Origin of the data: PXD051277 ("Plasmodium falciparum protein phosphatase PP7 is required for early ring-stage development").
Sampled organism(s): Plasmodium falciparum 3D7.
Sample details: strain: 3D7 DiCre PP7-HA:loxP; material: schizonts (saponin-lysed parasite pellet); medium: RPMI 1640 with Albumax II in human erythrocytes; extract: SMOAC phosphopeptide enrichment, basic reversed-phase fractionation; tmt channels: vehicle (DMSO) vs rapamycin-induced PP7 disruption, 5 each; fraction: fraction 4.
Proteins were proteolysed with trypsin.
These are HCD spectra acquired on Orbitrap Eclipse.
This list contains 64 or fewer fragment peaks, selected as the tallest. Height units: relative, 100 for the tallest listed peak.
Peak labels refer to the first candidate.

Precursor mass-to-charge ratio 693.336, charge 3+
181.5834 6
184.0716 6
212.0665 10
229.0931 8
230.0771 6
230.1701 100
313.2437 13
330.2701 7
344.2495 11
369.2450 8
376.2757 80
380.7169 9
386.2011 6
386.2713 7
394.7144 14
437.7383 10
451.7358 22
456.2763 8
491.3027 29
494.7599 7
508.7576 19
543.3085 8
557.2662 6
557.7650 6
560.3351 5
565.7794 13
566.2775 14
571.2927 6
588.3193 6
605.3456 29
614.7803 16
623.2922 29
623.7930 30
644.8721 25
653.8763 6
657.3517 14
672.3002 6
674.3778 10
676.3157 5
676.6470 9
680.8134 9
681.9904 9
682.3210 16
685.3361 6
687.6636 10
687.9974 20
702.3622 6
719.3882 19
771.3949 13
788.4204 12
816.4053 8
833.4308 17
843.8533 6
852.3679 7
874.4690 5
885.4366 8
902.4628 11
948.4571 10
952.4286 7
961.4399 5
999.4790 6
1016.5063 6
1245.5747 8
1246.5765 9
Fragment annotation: 376.2757 is y1, 491.3027 is y2, 605.3456 is y3, 719.3882 is y4, 833.4308 is y5, 948.4571 is y6, 386.2713 is b1, 560.3351 is b3, 674.3778 is b4, 788.4204 is b5, 394.7144 is b5++, 902.4628 is b6, 451.7358 is b6++, 1016.5063 is b7, 508.7576 is b7++, 565.7794 is b8++, 1245.5747 is b9, 623.2922 is b9++, 588.3193 is y3-NH3, 702.3622 is y4-NH3, 816.4053 is y5-NH3, 456.2763 is b2-NH3, 543.3085 is b3-NH3, 657.3517 is b4-NH3, 771.3949 is b5-NH3, 386.2011 is b5-NH3++, 885.4366 is b6-NH3, 999.4790 is b7-NH3, 557.2662 is b8-NH3++, 614.7803 is b9-NH3++, 874.4690 is a6, 687.6636 is precursor-NH3+++, 229.0931 is NN internal, 230.0771 is ND internal, 230.1701 is intact tag, 557.7650 is b8-NH3++ isotope, 566.2775 is b8++ isotope, 623.7930 is b9++ isotope, 687.9974 is precursor-NH3+++ isotope, 1246.5765 is b9 isotope
Possible peptides:
- [TMT6plex]-RSSNNNNNDNNNDK[TMT6plex]	confident
Elemental formula: C74[13C]8H134N28[15N]2O33 | Calculated mass: 2076.9939 Da | Share of listed intensity explained: 76% | Bond coverage: 12 of 13 | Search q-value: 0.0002 | From protein: Uncharacterized protein (PF3D7_1421100, Q8ILN9) | Protein positions: 39-52 | Protein's organism: Plasmodium falciparum | Precursor neutral mass: 2076.986 Da | Order taken from the database: none